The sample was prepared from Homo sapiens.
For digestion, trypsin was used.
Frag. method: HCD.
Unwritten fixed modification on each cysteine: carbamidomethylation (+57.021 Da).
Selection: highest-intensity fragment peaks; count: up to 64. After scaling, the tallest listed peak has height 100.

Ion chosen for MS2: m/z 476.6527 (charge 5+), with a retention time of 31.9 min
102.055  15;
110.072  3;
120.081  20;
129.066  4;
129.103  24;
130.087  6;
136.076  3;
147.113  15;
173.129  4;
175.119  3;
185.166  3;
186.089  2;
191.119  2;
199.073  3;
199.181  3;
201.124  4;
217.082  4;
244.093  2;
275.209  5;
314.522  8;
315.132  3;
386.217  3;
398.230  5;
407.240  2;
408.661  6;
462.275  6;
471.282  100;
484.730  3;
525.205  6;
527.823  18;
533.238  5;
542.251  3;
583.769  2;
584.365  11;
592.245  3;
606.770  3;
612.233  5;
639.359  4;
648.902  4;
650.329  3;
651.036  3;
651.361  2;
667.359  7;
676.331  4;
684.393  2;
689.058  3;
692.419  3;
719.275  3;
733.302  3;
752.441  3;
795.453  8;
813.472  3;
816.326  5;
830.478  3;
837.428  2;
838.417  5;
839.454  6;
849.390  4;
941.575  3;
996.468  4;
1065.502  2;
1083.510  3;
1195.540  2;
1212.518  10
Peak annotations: 147.11 [y1 +K]; 275.21 [y2 +K]; 471.28 [y8^2]; 314.52 [y8^3]; 527.82 [y9^2 +L]; 584.37 [y10^2 +L]; 651.04 [y16^3]; 129.07 [b2 +AG]; 186.09 [b3 +G]; 315.13 [b4 +E]; 592.25 [b6 +NY]; 849.39 [b8 +KE]; 542.25 [b10^2 +FS]; 1212.52 [b11 +E]; 606.77 [b11^2]; 996.47 [b18^2]; 129.10 [y1-H2O]; 130.09 [y1-NH3]; 533.24 [b10-H2O^2]; 199.07 [int SE-H2O]; 217.08 [int SE]; 244.09 [int EN]; 667.36 [int PN(deam)RQGL]; 102.06 [immonium E]; 120.08 [immonium F]; 136.08 [immonium Y]
Ranked matches:
* AGGENYKEFSELLPN(deam)RQGLKK	0.55
* AGGENYKEFSELLPNRQ(deam)GLKK	0.40
Same sequence; the site is what is uncertain.